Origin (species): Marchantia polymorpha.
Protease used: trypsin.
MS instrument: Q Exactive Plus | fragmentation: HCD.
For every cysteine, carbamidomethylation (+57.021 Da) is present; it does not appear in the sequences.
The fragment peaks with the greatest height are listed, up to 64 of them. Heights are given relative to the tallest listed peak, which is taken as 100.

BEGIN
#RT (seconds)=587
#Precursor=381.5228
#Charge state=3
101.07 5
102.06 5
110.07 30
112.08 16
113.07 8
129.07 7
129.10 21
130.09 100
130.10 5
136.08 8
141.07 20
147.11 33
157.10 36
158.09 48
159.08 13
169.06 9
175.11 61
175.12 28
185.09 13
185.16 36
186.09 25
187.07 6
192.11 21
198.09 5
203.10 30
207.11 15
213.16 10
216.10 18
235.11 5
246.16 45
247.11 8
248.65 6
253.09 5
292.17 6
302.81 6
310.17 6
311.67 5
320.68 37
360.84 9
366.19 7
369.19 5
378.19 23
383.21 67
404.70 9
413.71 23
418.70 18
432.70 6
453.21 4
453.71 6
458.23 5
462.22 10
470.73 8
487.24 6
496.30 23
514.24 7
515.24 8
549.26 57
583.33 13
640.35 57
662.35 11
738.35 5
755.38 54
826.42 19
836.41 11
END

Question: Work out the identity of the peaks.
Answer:
mz,ion
110.07,Imm-H
158.09,y1-NH3
159.08,internal AD-CO
175.11,a2
175.12,y1
185.09,b2-H2O
186.09,internal NA
187.07,internal AD
192.11,y3²⁺
198.09,internal TN-H2O
203.10,b2
216.10,internal TN
246.16,y2
248.65,y4²⁺
292.17,y5²⁺
311.67,y6-H2O²⁺
320.68,y6²⁺
366.19,y3-NH3
369.19,y7-H2O²⁺
378.19,y7²⁺
383.21,y3
404.70,y8-H2O²⁺
413.71,y8²⁺
462.22,y9-NH3²⁺
470.73,y9²⁺
496.30,y4
583.33,y5
640.35,y6
738.35,y7-NH3
755.38,y7
826.42,y8

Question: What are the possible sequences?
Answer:
  TTNADGSIHAR | firm, 99%

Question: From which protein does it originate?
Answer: Cytochrome P450 (AXG93_4332s1080, A0A176W3V8), residues 206 to 216.

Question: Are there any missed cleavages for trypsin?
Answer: The peptide contains none.